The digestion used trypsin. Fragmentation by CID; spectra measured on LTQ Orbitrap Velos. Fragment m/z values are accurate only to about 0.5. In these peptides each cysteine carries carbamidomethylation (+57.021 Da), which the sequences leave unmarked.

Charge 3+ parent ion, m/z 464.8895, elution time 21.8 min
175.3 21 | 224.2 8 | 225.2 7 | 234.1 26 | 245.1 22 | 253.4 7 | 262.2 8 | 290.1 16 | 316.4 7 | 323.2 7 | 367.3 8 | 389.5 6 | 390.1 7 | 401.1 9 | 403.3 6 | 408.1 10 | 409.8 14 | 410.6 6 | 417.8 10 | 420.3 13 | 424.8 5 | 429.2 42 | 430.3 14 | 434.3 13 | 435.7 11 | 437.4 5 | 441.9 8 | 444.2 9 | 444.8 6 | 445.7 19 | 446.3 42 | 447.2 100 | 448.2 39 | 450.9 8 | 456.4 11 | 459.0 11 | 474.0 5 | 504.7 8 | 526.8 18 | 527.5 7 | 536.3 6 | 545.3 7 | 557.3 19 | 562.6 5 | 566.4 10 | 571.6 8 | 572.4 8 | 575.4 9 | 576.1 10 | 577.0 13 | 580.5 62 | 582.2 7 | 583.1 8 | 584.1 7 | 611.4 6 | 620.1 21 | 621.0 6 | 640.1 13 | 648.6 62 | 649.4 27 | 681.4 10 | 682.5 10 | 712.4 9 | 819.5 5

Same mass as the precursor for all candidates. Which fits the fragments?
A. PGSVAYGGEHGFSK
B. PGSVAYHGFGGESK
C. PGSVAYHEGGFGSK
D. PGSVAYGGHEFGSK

B; PGSVAYHGFGGESK. Matched b and y ion counts: 8 for A, 12 for B, 10 for C and 8 for D.

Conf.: 99%
Matched peaks:
ion	m/z
b12++	580.5
y13++	648.6
y2	234.1
y12++	620.1
b6-H2O	557.3
y10++	526.8
y8++	409.8
y4	420.3
y7	681.4
b6	575.4
b7	712.4
b3-H2O	224.2
b4-H2O	323.2
y4-NH3	403.3